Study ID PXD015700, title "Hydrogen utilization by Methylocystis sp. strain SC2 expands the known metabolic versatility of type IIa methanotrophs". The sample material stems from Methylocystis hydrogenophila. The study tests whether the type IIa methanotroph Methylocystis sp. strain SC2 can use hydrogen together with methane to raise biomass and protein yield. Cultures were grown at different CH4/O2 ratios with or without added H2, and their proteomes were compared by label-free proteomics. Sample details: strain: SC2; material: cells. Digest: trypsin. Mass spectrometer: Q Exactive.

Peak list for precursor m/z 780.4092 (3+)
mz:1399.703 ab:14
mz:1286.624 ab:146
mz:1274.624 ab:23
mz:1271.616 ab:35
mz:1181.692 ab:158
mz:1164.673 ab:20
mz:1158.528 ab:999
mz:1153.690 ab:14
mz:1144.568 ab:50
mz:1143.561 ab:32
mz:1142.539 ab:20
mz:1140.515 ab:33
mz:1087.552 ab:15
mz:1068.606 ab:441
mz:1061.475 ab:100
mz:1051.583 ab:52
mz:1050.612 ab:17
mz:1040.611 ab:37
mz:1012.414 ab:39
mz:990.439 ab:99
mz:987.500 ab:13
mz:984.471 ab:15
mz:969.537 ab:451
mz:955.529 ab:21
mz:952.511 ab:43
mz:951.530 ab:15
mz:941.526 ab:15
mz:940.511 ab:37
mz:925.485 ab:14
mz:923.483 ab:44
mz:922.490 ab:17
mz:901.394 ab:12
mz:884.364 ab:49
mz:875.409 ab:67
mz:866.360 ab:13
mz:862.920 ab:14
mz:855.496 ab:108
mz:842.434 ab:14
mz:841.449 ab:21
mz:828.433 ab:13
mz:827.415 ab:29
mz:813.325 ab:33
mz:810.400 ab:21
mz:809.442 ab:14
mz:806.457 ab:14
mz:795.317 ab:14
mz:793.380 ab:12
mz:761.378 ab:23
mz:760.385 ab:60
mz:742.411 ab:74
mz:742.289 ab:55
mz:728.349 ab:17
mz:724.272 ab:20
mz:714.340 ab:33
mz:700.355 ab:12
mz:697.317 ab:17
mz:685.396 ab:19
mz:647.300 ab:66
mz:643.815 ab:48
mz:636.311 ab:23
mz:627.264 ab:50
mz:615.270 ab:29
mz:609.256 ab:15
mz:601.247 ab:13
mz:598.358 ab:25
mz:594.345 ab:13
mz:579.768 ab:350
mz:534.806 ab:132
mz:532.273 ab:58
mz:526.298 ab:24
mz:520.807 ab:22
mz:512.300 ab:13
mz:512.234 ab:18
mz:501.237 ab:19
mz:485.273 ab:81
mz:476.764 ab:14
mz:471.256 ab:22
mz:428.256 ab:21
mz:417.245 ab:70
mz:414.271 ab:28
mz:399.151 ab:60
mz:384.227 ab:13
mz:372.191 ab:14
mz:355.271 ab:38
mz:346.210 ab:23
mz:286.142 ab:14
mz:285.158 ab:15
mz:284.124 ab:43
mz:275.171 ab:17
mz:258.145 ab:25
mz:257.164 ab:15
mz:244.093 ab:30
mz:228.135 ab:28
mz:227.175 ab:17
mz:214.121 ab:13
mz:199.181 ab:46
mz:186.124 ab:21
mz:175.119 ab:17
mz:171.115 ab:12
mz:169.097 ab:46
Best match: KIINESGLNVIPADDLDDAAQK
Chance of being right: 99%
Other candidates: nothing close
Mods: none
Precursor mass error: +1.8 ppm
Share of listed intensity explained: 78%
Precursor neutral mass: 2338.206 Da
What each peak is: 275.171 [y2]; 346.210 [y3]; 417.245 [y4]; 532.273 [y5]; 647.300 [y6]; 760.385 [y7]; 875.409 [y8]; 990.439 [y9]; 1061.475 [y10]; 1158.528 [y11]; 579.768 [y11 2+]; 1271.616 [y12]; 636.311 [y12 2+]; 355.271 [b3]; 598.358 [b5]; 685.396 [b6]; 742.411 [b7]; 855.496 [b8]; 428.256 [b8 2+]; 969.537 [b9]; 485.273 [b9 2+]; 1068.606 [b10]; 534.806 [b10 2+]; 1181.692 [b11]; 257.164 [y2-H2O]; 258.145 [y2-NH3]; 1140.515 [y11-H2O]; 862.920 [y17-NH3 2+]; 984.471 [y19-NH3 2+]; 951.530 [b9-H2O]; 952.511 [b9-NH3]; 476.764 [b9-NH3 2+]; 1051.583 [b10-NH3]; 526.298 [b10-NH3 2+]; 1164.673 [b11-NH3]; 1040.611 [a10]; 1153.690 [a11]; 169.097 [internal-PA]; 171.115 [internal-GL]; 186.124 [internal-NV-CO]; 199.181 [internal-II-CO]; 214.121 [internal-NV]; 227.175 [internal-II]; 228.135 [internal-IN]; 244.093 [internal-NE]; 284.124 [internal-PAD]; 285.158 [internal-GLN]; 372.191 [internal-SGLN]; 384.227 [internal-GLNV]; 399.151 [internal-PADD]; 512.234 [internal-PADDL]; 627.264 [internal-PADDLD]